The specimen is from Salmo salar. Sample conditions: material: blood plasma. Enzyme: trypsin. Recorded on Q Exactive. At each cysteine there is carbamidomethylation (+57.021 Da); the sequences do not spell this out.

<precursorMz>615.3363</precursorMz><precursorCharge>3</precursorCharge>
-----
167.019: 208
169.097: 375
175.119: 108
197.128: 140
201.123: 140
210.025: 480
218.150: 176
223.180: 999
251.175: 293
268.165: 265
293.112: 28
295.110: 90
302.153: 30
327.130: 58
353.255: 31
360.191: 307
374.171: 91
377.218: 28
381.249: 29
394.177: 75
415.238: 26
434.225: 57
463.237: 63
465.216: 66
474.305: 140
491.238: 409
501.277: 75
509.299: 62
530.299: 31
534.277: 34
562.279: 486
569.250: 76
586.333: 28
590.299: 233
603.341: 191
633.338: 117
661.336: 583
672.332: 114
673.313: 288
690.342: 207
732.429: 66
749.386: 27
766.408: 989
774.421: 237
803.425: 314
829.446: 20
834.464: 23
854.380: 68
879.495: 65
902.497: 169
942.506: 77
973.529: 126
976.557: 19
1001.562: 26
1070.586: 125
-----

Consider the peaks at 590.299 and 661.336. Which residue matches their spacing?
Gap: 71.037 | Match: alanine (A) | Residue mass: 71.037

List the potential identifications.
1. PVYMVAIPAVIQAGSEAK, 0.99

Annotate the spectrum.
169.097 int(PA)
197.128 b2+
201.123 y2-NH3+
218.150 y2+
268.165 int(PAV)
295.110 int(YM)
302.153 int(MVA)
360.191 b3+
381.249 int(VAIP)
394.177 int(VYM)
415.238 int(MVAI)
434.225 y4+
465.216 int(YMVA)
562.279 y6+
590.299 b5+
633.338 a6+
661.336 b6+
672.332 y7-H2O+
673.313 y7-NH3+
690.342 y7+
774.421 b7+
803.425 y8+
902.497 y9+
942.506 b9+
973.529 y10+
1070.586 y11+

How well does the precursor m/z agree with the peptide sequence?
Calculated m/z 615.3377 implies an error of -2.3 ppm.

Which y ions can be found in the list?
y2, y4, y6, y7, y8, y9, y10 and y11.

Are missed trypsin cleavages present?
None present.

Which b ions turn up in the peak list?
b2, b3, b5, b6, b7 and b9.